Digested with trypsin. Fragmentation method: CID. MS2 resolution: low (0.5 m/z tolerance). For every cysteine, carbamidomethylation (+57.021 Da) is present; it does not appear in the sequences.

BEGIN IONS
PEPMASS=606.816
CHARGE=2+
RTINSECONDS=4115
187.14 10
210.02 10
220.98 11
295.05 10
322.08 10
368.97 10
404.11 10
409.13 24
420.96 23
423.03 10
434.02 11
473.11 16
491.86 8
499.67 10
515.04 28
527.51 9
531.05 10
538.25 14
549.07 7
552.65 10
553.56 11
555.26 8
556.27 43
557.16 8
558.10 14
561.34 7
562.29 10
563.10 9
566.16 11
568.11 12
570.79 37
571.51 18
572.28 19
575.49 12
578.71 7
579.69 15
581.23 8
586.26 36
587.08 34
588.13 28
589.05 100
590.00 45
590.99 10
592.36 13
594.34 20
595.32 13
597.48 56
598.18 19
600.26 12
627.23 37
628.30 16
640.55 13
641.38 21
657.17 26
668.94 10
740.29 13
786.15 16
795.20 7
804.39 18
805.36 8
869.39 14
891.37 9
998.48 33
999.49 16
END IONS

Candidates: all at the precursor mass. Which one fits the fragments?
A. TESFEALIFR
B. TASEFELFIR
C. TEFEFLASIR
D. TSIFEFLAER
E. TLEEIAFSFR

The answer is E.

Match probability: 99%
Labelled peaks: 322.08 y2+, 409.13 y3+, 556.27 y4+, 627.23 y5+, 740.29 y6+, 869.39 y7+, 998.48 y8+, 499.67 y8++, 473.11 b4+, 586.26 b5+, 804.39 b7+, 891.37 b8+, 538.25 y4-H2O+, 187.14 a2+, 597.48 p-H2O++, 557.16 y4+ M+1, 628.30 y5+ M+1, 805.36 b7+ M+1, 999.49 y8+ M+1